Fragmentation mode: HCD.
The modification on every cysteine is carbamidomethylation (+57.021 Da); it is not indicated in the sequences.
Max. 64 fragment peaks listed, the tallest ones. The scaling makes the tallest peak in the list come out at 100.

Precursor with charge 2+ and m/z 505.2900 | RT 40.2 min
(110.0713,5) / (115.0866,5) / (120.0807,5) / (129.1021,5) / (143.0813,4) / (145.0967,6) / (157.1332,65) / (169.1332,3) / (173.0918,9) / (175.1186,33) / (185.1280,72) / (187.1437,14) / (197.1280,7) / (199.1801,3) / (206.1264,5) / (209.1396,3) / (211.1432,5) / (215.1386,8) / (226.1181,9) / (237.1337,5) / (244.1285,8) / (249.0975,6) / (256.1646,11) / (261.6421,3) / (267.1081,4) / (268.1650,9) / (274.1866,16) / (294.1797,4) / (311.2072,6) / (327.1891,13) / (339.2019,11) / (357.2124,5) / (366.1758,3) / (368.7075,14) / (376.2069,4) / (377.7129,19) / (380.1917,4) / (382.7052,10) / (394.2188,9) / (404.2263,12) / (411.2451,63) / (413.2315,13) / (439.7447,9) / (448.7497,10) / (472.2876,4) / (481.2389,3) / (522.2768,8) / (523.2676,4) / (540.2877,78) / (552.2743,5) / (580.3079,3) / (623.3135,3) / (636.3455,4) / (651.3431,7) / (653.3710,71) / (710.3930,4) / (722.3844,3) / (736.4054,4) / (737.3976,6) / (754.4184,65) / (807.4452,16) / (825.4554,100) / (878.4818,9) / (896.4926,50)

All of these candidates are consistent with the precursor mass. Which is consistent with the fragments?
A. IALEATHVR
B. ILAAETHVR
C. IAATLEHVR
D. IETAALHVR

C. Matches (b and y ions) = 10 for A, 7 for B, 15 for C and 7 for D.

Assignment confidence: 0.99
Labelled peaks: 110.07 imm(H); 115.09 int(AA-CO); 143.08 int(AA); 145.10 int(AT-CO); 157.13 a2+; 173.09 int(AT); 175.12 y1+; 185.13 b2+; 187.14 int(TL-CO); 197.13 int(TL-H2O); 209.14 int(HV-CO); 215.14 int(TL); 226.12 int(AAT-H2O); 237.13 int(HV); 244.13 int(AAT); 249.10 int(EH-H2O); 256.16 b3+; 261.64 y4-H2O++; 267.11 int(EH); 274.19 y2+; 327.19 y5++; 339.20 b4-H2O+; 357.21 b4+; 366.18 int(EHV); 377.71 y6++; 380.19 int(LEH); 394.22 y3-NH3+; 404.23 y7-H2O++; 411.25 y3+; 413.23 y7++; 439.74 y8-H2O++; 448.75 y8++; 481.24 int(TLEH); 522.28 y4-H2O+; 540.29 y4+; 636.35 y5-NH3+; 653.37 y5+; 737.40 y6-NH3+; 754.42 y6+; 807.45 y7-H2O+; 825.46 y7+; 878.48 y8-H2O+; 896.49 y8+